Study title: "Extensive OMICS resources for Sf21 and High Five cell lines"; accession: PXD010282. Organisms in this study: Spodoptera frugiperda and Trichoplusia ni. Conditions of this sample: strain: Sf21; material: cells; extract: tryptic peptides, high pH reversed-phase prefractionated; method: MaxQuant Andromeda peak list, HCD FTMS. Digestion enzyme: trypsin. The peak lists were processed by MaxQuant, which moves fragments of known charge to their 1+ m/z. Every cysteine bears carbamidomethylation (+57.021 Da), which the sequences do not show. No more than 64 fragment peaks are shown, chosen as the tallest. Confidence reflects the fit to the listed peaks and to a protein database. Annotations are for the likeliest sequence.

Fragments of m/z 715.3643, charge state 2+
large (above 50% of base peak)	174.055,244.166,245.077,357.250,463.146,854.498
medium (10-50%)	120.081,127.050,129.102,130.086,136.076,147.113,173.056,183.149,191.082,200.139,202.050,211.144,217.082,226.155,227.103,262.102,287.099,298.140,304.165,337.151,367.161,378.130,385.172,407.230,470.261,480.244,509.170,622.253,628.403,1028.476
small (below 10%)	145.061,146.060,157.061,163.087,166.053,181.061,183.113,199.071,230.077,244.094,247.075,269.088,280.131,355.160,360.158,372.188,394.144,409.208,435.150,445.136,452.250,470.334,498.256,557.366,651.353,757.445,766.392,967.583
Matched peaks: 147.113 (y1+ +K), 357.250 (y3+ +PI), 470.334 (y4+ +L), 557.366 (y5+ +S), 628.403 (y6+ +A), 757.445 (y7+ +E), 854.498 (y8+ +P), 967.583 (y9+ +L), 245.077 (b2+ +DE), 463.146 (b3+ +W[Dioxidation]), 129.102 (y1-H2O+), 130.086 (y1-NH3+), 445.136 (b3-H2O+), 217.082 (a2+), 435.150 (a3+), 280.131 (int PEA-H2O), 298.140 (int PEA), 385.172 (int PEAS), 498.256 (int PEASL)
Peptide: DEW[Dioxidation]LPEASLPIK (prob. 0.90)
Modified residues: dioxidation on W3 | Molecular formula: C65H100N14O22 | Precursor mass error: +0.3 ppm | Explained intensity: 45% | Bond coverage: 9 of 11 | Neutral mass: 1428.714 Da